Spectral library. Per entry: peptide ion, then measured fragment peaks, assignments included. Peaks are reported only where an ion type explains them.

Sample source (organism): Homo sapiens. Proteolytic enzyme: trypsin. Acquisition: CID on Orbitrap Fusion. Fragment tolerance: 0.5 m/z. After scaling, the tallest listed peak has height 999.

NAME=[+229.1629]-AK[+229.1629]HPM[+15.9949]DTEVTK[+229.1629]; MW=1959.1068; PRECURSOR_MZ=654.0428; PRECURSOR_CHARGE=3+
mz,rel. int.,Ion
398.34,351,b3(2+)
477.39,297,y2
576.43,288,y3
577.91,999,b6(2+)
583.48,582,y8(2+)
795.38,522,b3
796.57,130,b3 13C
806.34,616,y5
807.49,170,y5 13C
Estimated confidence: confident